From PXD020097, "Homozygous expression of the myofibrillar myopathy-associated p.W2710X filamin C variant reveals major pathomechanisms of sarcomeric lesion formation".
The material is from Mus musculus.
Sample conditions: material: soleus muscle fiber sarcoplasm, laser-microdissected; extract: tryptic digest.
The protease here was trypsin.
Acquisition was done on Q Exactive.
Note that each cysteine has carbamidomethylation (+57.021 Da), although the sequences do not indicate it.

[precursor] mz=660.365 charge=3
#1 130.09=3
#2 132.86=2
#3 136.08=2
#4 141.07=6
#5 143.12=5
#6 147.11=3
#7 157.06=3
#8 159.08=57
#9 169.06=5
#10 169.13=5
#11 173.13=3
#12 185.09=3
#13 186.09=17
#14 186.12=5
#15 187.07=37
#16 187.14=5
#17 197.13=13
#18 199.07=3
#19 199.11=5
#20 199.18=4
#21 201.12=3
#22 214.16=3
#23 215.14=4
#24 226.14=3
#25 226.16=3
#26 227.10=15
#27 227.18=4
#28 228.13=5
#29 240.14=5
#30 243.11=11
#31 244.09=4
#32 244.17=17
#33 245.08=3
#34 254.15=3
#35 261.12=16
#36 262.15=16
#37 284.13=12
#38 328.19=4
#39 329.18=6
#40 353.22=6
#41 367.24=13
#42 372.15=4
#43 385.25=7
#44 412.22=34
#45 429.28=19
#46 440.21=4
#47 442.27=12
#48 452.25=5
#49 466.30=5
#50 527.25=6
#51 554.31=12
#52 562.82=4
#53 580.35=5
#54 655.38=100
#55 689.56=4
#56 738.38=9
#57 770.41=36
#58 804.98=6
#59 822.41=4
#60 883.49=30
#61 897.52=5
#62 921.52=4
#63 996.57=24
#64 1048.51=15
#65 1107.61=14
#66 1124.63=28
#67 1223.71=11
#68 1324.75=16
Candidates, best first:
* DAGQGLLTVQILDPEGKPK (confidence 99%)
Modifications: none | Chemical formula: C87H147N23O29 | Theoretical neutral mass: 1978.0735 Da | Intensity explained: 79% | Species: Mus musculus | Measured neutral mass: 1978.073 Da
Annotation:
- 130.09: y(1)-NH3
- 147.11: y(1)
- 159.08: a(2)
- 169.06: b(2)-H2O
- 173.13: internal-TV-CO
- 186.09: internal-GQ
- 186.12: internal-GK
- 187.07: b(2)
- 187.14: internal-LT-CO
- 197.13: internal-LT-H2O
- 199.11: internal-PE-CO
- 199.18: internal-LL-CO
- 201.12: internal-TV
- 215.14: internal-LT
- 226.16: y(2)-H2O
- 227.10: internal-PE
- 227.18: internal-LL
- 228.13: internal-VQ
- 243.11: internal-GQG
- 244.09: b(3)
- 244.17: y(2)
- 284.13: internal-PEG
- 328.19: y(6)++
- 329.18: internal-TVQ
- 372.15: b(4)
- 385.25: internal-GLLT
- 412.22: internal-PEGK
- 429.28: y(4)
- 442.27: internal-LTVQ
- 554.31: y(10)-NH3++
- 562.82: y(10)++
- 655.38: y(6)
- 738.38: b(8)-H2O
- 770.41: y(7)
- 883.49: y(8)
- 996.57: y(9)
- 1107.61: y(10)-NH3
- 1124.63: y(10)
- 1223.71: y(11)
- 1324.75: y(12)